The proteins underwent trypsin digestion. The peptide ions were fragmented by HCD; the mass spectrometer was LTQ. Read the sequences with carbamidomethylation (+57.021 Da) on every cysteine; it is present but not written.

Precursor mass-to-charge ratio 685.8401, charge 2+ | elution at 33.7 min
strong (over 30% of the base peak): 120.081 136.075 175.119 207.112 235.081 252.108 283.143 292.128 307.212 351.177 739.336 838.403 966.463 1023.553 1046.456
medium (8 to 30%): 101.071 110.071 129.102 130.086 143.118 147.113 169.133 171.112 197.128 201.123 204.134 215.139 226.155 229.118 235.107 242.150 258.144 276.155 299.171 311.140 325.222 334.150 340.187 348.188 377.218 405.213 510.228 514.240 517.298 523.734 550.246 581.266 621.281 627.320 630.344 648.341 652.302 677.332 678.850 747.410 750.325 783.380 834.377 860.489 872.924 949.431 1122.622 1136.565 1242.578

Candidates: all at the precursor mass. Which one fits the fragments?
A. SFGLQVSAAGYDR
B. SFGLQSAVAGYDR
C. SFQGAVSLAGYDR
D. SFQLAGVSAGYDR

A = SFGLQVSAAGYDR.

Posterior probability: 99%
Assigned peaks: 101.071 -> Imm-Q | 120.081 -> Imm-F | 136.075 -> Imm-Y | 175.119 -> y1 | 207.112 -> a2 | 235.107 -> b2 | 258.144 -> internal VSA | 292.128 -> b3 | 299.171 -> internal GLQ | 377.218 -> a4 | 405.213 -> b4 | 510.228 -> y4 | 581.266 -> y5 | 652.302 -> y6 | 739.336 -> y7 | 838.403 -> y8 | 949.431 -> y9-NH3 | 966.463 -> y9 | 1136.565 -> y11